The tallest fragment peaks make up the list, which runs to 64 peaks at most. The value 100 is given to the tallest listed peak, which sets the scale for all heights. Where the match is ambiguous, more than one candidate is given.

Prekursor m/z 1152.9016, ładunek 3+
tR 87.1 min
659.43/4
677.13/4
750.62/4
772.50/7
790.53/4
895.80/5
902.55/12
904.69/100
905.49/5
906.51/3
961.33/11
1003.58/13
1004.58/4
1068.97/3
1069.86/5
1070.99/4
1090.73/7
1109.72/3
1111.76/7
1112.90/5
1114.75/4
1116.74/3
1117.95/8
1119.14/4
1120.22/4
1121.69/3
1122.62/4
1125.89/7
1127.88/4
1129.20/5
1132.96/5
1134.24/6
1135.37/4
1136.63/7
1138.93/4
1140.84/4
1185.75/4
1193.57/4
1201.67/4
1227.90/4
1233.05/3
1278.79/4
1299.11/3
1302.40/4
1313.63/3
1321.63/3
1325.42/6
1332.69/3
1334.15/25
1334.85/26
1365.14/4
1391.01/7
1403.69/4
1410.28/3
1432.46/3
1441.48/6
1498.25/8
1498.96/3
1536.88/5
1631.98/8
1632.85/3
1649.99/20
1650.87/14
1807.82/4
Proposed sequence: DYALLTLPAEFSSQLPPDGGAFYTPETIDTAR
Confidence: 0.90
Mass error: +1.6 ppm
Intensity explained: 50%
Cleavages seen: 8 of 31
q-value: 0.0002
Source protein: HEAT repeat-containing protein 5B (Heatr5b, Q8C547)
Residues: 1490-1521
Observed mass: 3455.683 Da
Order not fixed by the main ion series: D1-L7, P8-E10, F11-S12, S13-Q14, P16-A21, F22-Y23, P25-R32
Peak labels: 772.50 = b7-18, 790.53 = b7, 902.55 = y8, 904.69 = y17(2+), 961.33 = y18(2+), 1003.58 = y9, 1004.58 = y9 M+1, 1185.75 = y22(2+), 1313.63 = y11, 1321.63 = b12, 1334.15 = y25(2+), 1536.88 = b14, 1631.98 = b15-18, 1649.99 = b15, 1650.87 = b15 M+1, 1807.82 = y17

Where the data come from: Source organism: Mus musculus. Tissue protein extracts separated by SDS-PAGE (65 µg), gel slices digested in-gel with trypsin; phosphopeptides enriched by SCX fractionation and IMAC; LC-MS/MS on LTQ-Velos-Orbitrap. Sample details: run type: fraction series; material: brain; extract: whole proteome, in-gel tryptic digest; fraction: 3. Protease for the digest: trypsin. Fragmented using CID. Fragment tolerance: 0.5 m/z.